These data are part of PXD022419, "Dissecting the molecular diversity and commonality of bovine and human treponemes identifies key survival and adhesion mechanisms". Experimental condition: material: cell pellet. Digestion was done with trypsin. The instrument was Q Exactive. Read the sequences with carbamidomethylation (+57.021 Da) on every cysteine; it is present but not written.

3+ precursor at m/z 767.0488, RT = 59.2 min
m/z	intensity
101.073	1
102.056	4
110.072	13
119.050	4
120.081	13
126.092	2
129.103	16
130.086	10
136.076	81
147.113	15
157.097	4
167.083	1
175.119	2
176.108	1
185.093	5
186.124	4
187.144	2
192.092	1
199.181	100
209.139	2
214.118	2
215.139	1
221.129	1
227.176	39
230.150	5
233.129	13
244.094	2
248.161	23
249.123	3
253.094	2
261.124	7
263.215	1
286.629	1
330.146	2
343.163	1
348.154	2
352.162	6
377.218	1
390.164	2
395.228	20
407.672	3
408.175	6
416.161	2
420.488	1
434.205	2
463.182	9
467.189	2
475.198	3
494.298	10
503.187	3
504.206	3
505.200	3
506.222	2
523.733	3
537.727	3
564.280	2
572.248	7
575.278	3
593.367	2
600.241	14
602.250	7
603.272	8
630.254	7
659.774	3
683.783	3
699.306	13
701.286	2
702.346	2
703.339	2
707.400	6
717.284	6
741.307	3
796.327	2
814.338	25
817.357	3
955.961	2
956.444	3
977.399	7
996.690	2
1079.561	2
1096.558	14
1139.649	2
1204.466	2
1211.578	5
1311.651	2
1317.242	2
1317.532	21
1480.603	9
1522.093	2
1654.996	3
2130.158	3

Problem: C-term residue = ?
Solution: Lysine, symbol K.

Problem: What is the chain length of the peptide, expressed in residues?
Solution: 19 residues.

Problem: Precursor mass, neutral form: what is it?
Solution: The calculation (m/z − 1.00728) × 3 returns 2298.125 Da.

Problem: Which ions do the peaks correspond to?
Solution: [(147.11, "y1"), (248.16, "y2"), (395.23, "y3"), (494.30, "y4"), (593.37, "y5"), (707.40, "y6"), (1096.56, "y9"), (227.18, "b2"), (129.10, "y1-18"), (130.09, "y1-17"), (230.15, "y2-18"), (377.22, "y3-18"), (199.18, "a2"), (157.10, "int PS-28"), (167.08, "int PS-18"), (185.09, "int PS"), (186.12, "int NV-28"), (214.12, "int NV"), (221.13, "int FT-28"), (233.13, "int YP-28"), (244.09, "int EN"), (249.12, "int FT"), (253.09, "int DH"), (261.12, "int YP"), (330.15, "int YPS-18"), (343.16, "int ENV"), (348.15, "int YPS"), (352.16, "int DHV"), (390.16, "int PYE"), (463.18, "int PSYD"), (467.19, "int DHVD"), (503.19, "int SYDH"), (504.21, "int PYEN"), (506.22, "int YENV"), (600.24, "int PSYDH"), (699.31, "int PSYDHV"), (702.35, "int PYENVV"), (102.06, "imm. E"), (110.07, "imm. H"), (120.08, "imm. F"), (136.08, "imm. Y")]

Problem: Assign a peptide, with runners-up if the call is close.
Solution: LIYPSYDHVDPYENVVFTK - secure